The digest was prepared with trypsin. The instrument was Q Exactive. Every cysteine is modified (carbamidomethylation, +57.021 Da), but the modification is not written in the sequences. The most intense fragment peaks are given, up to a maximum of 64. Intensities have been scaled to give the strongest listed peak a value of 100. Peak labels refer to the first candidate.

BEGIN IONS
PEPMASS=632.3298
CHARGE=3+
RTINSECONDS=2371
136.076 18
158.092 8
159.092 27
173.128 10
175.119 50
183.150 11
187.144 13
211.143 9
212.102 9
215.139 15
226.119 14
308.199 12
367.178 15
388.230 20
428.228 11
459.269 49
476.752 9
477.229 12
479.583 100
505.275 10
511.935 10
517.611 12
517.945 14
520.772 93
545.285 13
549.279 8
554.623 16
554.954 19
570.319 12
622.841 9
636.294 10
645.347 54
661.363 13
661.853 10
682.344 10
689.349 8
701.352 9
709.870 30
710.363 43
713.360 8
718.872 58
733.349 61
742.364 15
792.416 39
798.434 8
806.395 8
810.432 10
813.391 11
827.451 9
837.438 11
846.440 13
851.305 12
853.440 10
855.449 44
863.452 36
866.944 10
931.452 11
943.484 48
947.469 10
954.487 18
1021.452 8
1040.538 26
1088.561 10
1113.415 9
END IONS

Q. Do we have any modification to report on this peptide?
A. Negative.

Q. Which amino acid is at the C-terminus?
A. That is arginine (R).

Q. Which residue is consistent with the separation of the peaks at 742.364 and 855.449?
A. Observed 113.085, residue mass 113.084, matched to leucine or isoleucine (L/I).

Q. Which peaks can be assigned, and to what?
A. 175.12 is y1 +R; 636.29 is y6; 733.35 is y7 +P; 367.18 is y7^2; 846.44 is y8 +L; 943.48 is y9 +P; 1040.54 is y10 +P; 520.77 is y10^2; 661.36 is y13^2 +PAL; 742.36 is b8; 855.45 is b9 +L; 428.23 is b9^2; 476.75 is b10^2 +P; 158.09 is y1-NH3; 837.44 is b9-H2O; 827.45 is a9; 308.20 is int LPP

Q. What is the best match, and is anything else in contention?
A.
* GHGPQPPALPPLPDSSTAR (99%)

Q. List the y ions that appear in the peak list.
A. y1, y6, y7, y8, y9, y10 and y13.